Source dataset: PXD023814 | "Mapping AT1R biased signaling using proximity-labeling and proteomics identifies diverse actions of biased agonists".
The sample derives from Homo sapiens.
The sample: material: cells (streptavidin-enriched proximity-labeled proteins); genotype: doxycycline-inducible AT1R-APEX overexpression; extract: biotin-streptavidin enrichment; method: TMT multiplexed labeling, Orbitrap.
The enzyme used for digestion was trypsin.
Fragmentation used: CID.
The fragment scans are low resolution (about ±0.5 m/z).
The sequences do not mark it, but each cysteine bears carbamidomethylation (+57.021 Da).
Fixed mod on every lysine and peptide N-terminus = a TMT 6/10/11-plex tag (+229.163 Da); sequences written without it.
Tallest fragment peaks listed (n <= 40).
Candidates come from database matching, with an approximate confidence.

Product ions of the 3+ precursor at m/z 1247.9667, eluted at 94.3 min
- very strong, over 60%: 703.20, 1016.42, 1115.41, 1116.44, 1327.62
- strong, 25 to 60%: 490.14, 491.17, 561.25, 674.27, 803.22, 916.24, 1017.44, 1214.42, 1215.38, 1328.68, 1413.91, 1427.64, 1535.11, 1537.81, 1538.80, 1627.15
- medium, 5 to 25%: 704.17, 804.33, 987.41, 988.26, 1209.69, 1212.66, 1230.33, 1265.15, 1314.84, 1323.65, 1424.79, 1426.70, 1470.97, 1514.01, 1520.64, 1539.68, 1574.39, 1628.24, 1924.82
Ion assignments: y4 490.14; y5 561.25; y6 674.27; y7 803.22; y8 916.24; y9 987.41; y10 1115.41; y11 1214.42; y12 1327.62; y13 1426.70; b4 703.20; b7 1016.42; b10 1323.65; b11 1424.79; b12 1537.81; b24 2+ 1413.91; b26 2+ 1535.11; b28 2+ 1627.15; a7 988.26; b12-NH3 or y28 2+ 1520.64; b4 iso1 704.17; y7 iso1 804.33; b7 iso1 1017.44; y10 iso1 1116.44; y11 iso1 1215.38; y12 iso1 1328.68
Interpretation: NFPDPDTPPLTIFSSNDDIVLVQALELADEAR, probability 0.90
PTMs: only the fixed ones; Formula: C164[13C]4H262N39[15N]O56; Calculated monoisotopic mass: 3740.8988 Da; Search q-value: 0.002; Protein match: Ubiquitin thioesterase OTU1 (YOD1, Q5VVQ6); Protein positions: 274-305; Protein's organism: Homo sapiens; Order not fixed by the main ion series: N1-D4, P5-T7, P8-L10, F13-I19, D29-R32